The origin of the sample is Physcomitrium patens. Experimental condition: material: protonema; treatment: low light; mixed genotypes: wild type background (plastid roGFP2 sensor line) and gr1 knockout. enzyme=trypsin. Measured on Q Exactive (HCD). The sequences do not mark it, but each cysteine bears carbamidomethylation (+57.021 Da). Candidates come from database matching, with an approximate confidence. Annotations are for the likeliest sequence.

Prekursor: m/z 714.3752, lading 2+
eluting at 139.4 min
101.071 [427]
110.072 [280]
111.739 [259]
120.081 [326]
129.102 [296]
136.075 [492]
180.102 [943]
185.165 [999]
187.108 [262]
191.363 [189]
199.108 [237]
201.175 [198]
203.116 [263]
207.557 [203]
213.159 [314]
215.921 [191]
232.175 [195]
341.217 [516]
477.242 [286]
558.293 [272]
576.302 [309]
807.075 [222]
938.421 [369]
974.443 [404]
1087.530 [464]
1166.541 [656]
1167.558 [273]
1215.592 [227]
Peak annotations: 185.165 = a2; 341.217 = b3; 136.075 = immonium Y; 1087.530 = y9; 101.071 = immonium Q; 974.443 = y8; 120.081 = immonium F; 213.159 = b2; 129.102 = y1-18; 558.293 = y4; 1215.592 = y10
Match: VIQIDATEYTFK
Confidence: 90%
Modified residues: none | Calculated mass: 1426.7344 Da | Precursor error: +1.0 ppm | Cleavages seen: 4 of 11 | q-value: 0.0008 | Protein's organism: Physcomitrium patens | Measured neutral mass: 1426.736 Da | Stretches of unproven order: V1-I2, D5-E8, Y9-K12